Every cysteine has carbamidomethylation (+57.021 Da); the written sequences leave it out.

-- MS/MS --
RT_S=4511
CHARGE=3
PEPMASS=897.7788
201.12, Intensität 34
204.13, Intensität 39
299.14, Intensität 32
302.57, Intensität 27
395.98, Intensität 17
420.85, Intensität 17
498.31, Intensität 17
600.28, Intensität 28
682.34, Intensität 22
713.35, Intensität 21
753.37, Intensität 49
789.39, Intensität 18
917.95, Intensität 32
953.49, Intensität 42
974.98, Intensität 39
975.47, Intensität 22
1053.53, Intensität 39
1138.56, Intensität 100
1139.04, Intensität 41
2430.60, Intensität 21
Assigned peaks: [(204.13, "y2 +GK"), (682.34, "y6"), (753.37, "y7 +A"), (953.49, "y9 +SL"), (974.98, "y18(2+)"), (1138.56, "y22(2+)"), (299.14, "b4-18"), (201.12, "SL internal")]
Hits:
1. GATSVGNGVNPDRVDEAVSLASDYLGK (prob. 90%)
Modifications: none | Formula: C113H183N33O43 | Calculated monoisotopic mass: 2690.3148 Da | Precursor mass error: -0.1 ppm | Explained intensity: 55% | Cleavages seen: 6 of 26 | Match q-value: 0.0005 | Species: Aspergillus brasiliensis | Measured neutral mass: 2690.315 Da

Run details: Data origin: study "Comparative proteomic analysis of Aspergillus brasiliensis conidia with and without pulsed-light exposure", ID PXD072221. The material is from Aspergillus brasiliensis CBS 101740. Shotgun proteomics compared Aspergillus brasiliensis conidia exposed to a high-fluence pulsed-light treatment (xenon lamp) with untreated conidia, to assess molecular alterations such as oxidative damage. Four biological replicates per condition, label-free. Experimental condition: strain: CBS 101740; material: conidia; treatment: untreated control; dose: 0 J/cm2. Proteins were cut into peptides with trypsin. For these measurements the instrument was Q Exactive HF.